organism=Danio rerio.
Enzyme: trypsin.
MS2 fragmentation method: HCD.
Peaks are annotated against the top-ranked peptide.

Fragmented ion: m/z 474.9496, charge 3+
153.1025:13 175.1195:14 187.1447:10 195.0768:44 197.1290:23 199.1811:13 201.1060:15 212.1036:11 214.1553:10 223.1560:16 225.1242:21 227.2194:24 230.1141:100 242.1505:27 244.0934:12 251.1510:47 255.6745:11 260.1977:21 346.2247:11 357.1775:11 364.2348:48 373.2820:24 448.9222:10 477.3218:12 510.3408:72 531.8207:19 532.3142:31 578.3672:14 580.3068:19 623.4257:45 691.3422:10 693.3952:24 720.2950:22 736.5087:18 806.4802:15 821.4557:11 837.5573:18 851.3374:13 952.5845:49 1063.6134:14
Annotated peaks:
y2 +IK	260.20
y3 +L	373.28
y3^2	187.14
y4 +H	510.34
y4^2	255.67
y5 +I	623.43
y6 +L	736.51
y7 +T	837.56
y8 +D	952.58
b2 +TQ	230.11
y9-NH3	1063.61
y9-H2O^2	531.82
y9-NH3^2	532.31
b2-H2O	212.10
internal QL-CO	214.16
internal IH-CO	223.16
internal QL	242.15
internal QD	244.09
internal IH	251.15
internal LQD	357.18
internal LIH	364.23
internal LIHL	477.32
Match: TQLQDTLIHLIK - 0.99
Modified residues: none | Elemental formula: C64H111N17O19 | Calculated mass: 1421.8242 Da | Mass error: +1.9 ppm | Bonds covered: 8 of 11 | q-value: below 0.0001 | Protein match: mRNA-decapping enzyme 1A isoform X1 (dcp1a, A0AC58G6G4) | Protein positions: 413-424 | Order not fixed by the main ion series: T1-Q2, L3-Q4, I11-K12